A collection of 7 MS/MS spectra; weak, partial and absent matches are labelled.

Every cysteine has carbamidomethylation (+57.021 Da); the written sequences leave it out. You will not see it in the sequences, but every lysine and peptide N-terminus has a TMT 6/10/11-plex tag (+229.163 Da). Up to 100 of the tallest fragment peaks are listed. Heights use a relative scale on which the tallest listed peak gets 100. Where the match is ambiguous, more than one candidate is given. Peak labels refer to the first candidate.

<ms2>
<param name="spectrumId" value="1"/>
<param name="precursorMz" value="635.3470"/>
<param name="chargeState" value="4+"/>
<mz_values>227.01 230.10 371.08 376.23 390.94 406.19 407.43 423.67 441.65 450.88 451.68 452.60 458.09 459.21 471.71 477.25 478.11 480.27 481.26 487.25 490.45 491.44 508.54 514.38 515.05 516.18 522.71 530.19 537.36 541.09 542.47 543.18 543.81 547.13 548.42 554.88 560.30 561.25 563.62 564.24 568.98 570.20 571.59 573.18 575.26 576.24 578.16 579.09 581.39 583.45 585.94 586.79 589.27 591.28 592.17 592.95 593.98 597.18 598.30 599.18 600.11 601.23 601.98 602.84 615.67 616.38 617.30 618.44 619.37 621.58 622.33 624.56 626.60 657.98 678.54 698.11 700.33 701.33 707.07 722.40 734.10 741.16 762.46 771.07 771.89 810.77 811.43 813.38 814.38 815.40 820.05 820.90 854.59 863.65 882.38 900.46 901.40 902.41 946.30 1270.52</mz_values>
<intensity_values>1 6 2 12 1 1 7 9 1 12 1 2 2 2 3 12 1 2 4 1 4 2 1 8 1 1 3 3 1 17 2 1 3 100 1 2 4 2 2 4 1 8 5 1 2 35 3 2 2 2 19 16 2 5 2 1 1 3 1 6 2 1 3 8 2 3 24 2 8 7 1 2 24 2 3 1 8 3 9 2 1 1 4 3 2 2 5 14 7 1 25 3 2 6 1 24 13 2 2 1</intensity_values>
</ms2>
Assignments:
| m/z | ion |
|---|---|
| 376.23 | y1 |
| 450.88 | b6++ |
| 541.09 | y11-H2O+++ |
| 547.13 | y11+++ |
| 554.88 | b8-H2O++ |
| 560.30 | y3 |
| 576.24 | y12+++ |
| 585.94 | y7-H3PO4++ |
| 657.98 | y9-H3PO4++ |
| 678.54 | y8++ |
| 700.33 | b4 |
| 701.33 | b4 iso1 |
| 707.07 | y9++ |
| 771.07 | y11-H3PO4++ |
| 813.38 | b5 |
| 820.05 | y11++ |
| 863.65 | y12++ |
| 900.46 | b6 |
| 901.40 | b6 iso1 |
Matches:
* IEEVLSPEGSPSKS(+79.97)PSK: about even, 50%
* IEEVLSPEGSPS(+79.97)KSPSK: less likely, 25%
* IEEVLSPEGS(+79.97)PSKSPSK: less likely, 15%
* IEEVLSPEGSPSKSPS(+79.97)K: less likely, 10%
Localization is not certain.
From protein: Gamma-adducin (ADD3, Q9UEY8) | Position in protein: 668-684

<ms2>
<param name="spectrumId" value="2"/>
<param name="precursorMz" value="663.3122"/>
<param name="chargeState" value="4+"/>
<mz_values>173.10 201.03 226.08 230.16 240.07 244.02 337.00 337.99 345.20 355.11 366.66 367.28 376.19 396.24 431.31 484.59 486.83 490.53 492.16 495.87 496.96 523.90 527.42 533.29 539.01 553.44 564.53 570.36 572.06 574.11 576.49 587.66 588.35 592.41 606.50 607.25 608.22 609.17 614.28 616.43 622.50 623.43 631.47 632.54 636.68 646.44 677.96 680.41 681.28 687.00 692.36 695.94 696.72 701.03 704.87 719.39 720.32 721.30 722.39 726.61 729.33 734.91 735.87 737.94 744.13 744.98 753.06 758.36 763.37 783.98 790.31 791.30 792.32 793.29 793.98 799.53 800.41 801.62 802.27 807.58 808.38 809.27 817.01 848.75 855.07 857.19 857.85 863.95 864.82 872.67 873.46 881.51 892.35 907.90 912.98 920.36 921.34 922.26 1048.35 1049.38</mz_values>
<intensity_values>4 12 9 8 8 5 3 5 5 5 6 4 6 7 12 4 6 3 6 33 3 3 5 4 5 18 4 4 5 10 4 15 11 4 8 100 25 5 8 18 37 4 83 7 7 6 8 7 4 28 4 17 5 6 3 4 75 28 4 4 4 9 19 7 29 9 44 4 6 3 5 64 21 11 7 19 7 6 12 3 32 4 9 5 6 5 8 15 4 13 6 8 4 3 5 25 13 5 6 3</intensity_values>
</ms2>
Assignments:
| m/z | ion |
|---|---|
| 345.20 | b1 |
| 376.19 | y1 |
| 431.31 | y5++ |
| 492.16 | b2 |
| 495.87 | y6++ |
| 553.44 | y7++ |
| 607.25 | b3 |
| 608.22 | b3 iso1 |
| 631.47 | y9-H3PO4++ |
| 695.94 | y10-H3PO4++ |
| 720.32 | b4 |
| 721.30 | b4 iso1 |
| 735.87 | y10-H2O++ |
| 753.06 | y11-H3PO4++ |
| 791.30 | b5 |
| 792.32 | b5 iso1 |
| 802.27 | y11++ |
| 817.01 | y12-H3PO4++ |
| 881.51 | y13-H3PO4++ |
| 920.36 | b6 |
| 921.34 | b6 iso1 |
| 1048.35 | b7 |
| 1049.38 | b7 iso1 |
Matches:
* DFDIAEQNESS(+79.97)DEESLRK: highly likely, 90%
* DFDIAEQNES(+79.97)SDEESLRK: less likely, 10%
Localization is not certain.
Mods: phosphorylation on S11 | Backbone bonds with an ion: 11 of 17 | From protein: DnaJ homolog subfamily C member 1 (DNAJC1, Q96KC8) | Position in protein: 470-487

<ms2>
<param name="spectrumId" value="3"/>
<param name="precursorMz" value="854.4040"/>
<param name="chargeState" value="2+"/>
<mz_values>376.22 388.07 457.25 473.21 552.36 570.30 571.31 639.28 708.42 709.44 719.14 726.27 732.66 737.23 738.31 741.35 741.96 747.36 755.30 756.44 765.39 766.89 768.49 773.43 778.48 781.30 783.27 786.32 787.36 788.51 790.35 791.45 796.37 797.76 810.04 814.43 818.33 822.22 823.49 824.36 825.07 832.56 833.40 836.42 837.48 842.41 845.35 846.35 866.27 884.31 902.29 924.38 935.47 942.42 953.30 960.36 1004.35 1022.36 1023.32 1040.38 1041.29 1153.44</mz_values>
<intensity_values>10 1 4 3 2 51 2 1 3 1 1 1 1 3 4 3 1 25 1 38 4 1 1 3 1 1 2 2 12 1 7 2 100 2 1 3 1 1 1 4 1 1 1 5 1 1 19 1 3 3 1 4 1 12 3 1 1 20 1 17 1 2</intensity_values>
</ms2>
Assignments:
| m/z | ion |
|---|---|
| 376.22 | y1 |
| 457.25 | b3-H3PO4 |
| 473.21 | y2 |
| 552.36 | y3-H2O |
| 570.30 | y3 or b4-H3PO4 |
| 639.28 | y4-H3PO4 |
| 786.32 | b6-H3PO4 |
| 824.36 | y5 |
| 845.35 | precursor-H2O++ |
| 866.27 | b6-H2O |
| 884.31 | b6 |
| 942.42 | y7-H3PO4 |
| 1022.36 | y7-H2O |
| 1040.38 | y7 or b8-H3PO4 |
| 1153.44 | y8 |
Matches:
* ASS(+79.97)LSESS(+79.97)PPK: about even, 40%
* ASSLS(+79.97)ESS(+79.97)PPK: about even, 40%
* AS(+79.97)SLSESS(+79.97)PPK: less likely, 15%
Localization is not certain.
From protein: LIM domain and actin-binding protein 1 (LIMA1, Q9UHB6) | Position in protein: 367-377

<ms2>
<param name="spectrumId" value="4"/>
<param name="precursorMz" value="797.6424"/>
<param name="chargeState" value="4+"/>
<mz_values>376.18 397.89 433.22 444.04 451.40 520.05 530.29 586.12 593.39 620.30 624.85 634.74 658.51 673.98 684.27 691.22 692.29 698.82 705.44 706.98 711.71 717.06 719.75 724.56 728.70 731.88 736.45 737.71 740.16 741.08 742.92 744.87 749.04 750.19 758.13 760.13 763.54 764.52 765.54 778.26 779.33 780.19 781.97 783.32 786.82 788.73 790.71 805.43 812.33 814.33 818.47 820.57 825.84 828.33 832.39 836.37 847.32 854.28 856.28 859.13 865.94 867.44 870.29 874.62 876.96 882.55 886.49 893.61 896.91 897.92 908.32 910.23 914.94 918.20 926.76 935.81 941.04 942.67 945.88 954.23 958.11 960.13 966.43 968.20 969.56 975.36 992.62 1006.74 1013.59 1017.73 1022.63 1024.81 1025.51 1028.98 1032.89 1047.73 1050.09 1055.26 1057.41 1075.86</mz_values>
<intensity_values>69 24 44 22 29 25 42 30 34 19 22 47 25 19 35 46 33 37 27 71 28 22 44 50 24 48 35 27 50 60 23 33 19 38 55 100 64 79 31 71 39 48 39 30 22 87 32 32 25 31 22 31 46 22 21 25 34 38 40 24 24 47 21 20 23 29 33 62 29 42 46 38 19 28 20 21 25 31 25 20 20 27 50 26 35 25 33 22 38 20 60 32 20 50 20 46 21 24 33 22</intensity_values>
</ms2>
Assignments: -
Matches: no reliable match

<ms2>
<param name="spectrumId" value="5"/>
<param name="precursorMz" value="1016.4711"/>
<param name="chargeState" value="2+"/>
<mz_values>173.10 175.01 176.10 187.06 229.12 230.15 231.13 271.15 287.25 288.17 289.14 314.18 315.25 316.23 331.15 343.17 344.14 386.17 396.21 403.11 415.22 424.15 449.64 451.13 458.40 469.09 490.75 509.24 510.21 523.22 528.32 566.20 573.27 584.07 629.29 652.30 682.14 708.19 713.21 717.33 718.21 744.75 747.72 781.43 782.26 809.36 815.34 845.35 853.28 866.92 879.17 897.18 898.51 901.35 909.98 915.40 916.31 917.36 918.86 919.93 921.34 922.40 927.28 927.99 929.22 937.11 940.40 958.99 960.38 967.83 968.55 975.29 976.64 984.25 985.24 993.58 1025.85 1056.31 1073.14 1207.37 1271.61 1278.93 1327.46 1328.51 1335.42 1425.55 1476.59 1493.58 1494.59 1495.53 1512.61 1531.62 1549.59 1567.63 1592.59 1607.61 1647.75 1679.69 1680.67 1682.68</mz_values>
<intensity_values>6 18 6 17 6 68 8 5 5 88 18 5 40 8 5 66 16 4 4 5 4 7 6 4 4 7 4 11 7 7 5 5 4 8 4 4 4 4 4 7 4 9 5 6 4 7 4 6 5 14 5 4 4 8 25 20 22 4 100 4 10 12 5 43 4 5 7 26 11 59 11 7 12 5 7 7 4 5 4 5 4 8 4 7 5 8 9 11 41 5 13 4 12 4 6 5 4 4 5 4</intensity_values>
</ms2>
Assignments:
| m/z | ion |
|---|---|
| 175.01 | y1 |
| 271.15 | y2-NH3 |
| 288.17 | y2 |
| 315.25 | a1 |
| 343.17 | b1 |
| 386.17 | y3-NH3 |
| 403.11 | y3 |
| 509.24 | b3-H3PO4 |
| 566.20 | b4-H3PO4 |
| 573.27 | y5 |
| 717.33 | y7 |
| 781.43 | b7-H3PO4 |
| 782.26 | b7-H3PO4 iso1 |
| 845.35 | y17++ |
| 915.40 | y9 |
| 922.40 | a8 |
| 967.83 | precursor-H3PO4++ |
| 1207.37 | y12-NH3 |
| 1327.46 | y15-H3PO4 |
| 1425.55 | y15 |
| 1494.59 | y16-H3PO4 |
| 1495.53 | y16-H3PO4 iso1 |
| 1512.61 | b14-H2O |
| 1531.62 | b15-H3PO4 |
| 1592.59 | y16 |
Matches:
* LPS(+79.97)GSGAAS(+79.97)PTGSAVDIR: about even, 60%
* LPSGS(+79.97)GAAS(+79.97)PTGSAVDIR: less likely, 35%
Localization is not certain.
From protein: Neuroblast differentiation-associated protein AHNAK (AHNAK, Q09666) | Position in protein: 208-225

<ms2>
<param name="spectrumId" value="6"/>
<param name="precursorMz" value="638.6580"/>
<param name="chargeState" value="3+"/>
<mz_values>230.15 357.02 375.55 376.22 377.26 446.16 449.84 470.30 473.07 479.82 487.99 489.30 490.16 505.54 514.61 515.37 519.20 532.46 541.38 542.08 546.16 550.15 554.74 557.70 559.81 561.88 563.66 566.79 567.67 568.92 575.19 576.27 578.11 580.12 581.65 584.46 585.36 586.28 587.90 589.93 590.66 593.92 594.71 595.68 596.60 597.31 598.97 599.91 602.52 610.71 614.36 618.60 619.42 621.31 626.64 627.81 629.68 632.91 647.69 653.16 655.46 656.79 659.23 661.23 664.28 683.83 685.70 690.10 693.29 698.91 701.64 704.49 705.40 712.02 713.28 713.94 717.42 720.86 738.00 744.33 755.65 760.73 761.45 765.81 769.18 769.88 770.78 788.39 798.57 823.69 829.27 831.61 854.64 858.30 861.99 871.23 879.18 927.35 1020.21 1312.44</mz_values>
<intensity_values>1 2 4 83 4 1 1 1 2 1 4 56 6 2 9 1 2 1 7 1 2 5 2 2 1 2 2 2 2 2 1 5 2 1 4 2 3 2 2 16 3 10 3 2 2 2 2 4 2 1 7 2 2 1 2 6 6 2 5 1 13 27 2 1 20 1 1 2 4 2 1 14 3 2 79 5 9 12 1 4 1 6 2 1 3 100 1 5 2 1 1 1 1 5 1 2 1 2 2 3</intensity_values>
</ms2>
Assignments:
| m/z | ion |
|---|---|
| 376.22 | y1 |
| 377.26 | y1 iso1 |
| 489.30 | y2 |
| 490.16 | y2 iso1 |
| 514.61 | b9-H3PO4++ |
| 550.15 | b10-H3PO4++ |
| 576.27 | b4 |
| 584.46 | y3-H2O |
| 585.36 | y3-NH3 |
| 647.69 | b11-H2O++ |
| 656.79 | b11++ |
| 664.28 | b12-H3PO4++ |
| 704.49 | b12-H2O++ |
| 713.28 | b12++ |
| 717.42 | y4 |
| 720.86 | b13-H3PO4++ |
| 744.33 | b6 |
| 769.88 | b13++ |
| 788.39 | y5 |
| 858.30 | b7 |
| 927.35 | b8-H3PO4 |
| 1312.44 | b11 |
Matches:
* DSSGPANS(+79.97)TADLLK: about even, 50%
* DSSGPANST(+79.97)ADLLK: about even, 50%
Localization is not certain.
From protein: Tensin-1 (TNS1, Q9HBL0) | Position in protein: 1685-1698

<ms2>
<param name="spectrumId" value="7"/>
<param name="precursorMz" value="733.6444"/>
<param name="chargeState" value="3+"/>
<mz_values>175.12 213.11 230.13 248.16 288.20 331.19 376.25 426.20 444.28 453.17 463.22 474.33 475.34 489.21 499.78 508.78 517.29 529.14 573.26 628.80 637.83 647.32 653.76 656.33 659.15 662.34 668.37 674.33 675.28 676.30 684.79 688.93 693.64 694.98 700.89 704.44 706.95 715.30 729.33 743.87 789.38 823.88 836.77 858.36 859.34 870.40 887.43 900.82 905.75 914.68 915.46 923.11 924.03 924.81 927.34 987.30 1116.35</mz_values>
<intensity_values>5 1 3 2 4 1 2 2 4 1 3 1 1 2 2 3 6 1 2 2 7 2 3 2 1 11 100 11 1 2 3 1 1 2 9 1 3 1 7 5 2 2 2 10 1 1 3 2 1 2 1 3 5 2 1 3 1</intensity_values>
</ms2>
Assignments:
| m/z | ion |
|---|---|
| 175.12 | y1 |
| 288.20 | y2 |
| 463.22 | y6++ |
| 517.29 | b3 |
| 637.83 | b10++ |
| 662.34 | y10-H2O++ |
| 700.89 | precursor-H3PO4+++ |
| 729.33 | b5 |
| 858.36 | b6 |
| 859.34 | b6 iso1 |
| 987.30 | b7 |
Matches:
* TGEPDEEEGTFRS(+79.97)S(+79.97)IR: about even, 55%
* TGEPDEEEGT(+79.97)FRSS(+79.97)IR: less likely, 25%
* TGEPDEEEGT(+79.97)FRS(+79.97)SIR: less likely, 20%
Localization is not certain.
From protein: Phospholemman (FXYD1, O00168) | Position in protein: 70-85

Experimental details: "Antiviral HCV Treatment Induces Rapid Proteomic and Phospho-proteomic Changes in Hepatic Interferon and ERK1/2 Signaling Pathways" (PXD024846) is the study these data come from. The sample was sourced from Homo sapiens. The mass spectrometer used for acquisition was Orbitrap Fusion. MS2 resolution: low (0.5 m/z tolerance).